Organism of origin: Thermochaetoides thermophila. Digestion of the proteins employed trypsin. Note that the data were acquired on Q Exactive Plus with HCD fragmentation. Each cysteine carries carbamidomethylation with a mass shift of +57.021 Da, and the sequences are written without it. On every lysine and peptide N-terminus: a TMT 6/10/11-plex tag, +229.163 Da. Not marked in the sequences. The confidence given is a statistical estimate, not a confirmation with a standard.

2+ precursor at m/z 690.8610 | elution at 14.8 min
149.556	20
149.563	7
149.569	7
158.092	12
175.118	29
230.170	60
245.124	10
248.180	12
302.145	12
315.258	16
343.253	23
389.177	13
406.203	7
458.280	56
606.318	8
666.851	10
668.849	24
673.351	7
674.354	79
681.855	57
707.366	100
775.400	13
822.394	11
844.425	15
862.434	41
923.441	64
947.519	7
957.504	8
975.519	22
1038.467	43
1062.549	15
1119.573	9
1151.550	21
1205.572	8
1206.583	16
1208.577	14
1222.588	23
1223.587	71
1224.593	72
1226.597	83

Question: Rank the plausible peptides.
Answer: LDTDTSLSGSR
ID confidence: 99%

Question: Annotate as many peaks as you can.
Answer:
175.118  y1
406.203  y4
606.318  y6
707.366  y7
822.394  y8
923.441  y9
1038.467  y10
343.253  b1
458.280  b2
674.354  b4
775.400  b5
862.434  b6
975.519  b7
1062.549  b8
1119.573  b9
158.092  y1-NH3
245.124  y2-NH3
302.145  y3-NH3
389.177  y4-NH3
844.425  b6-H2O
957.504  b7-H2O
315.258  a1
947.519  a7
681.855  precursor-H2O++
230.170  cleaved tag

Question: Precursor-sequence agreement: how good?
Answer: The calculated m/z equals 690.8620; accordingly, the error equals -1.5 ppm.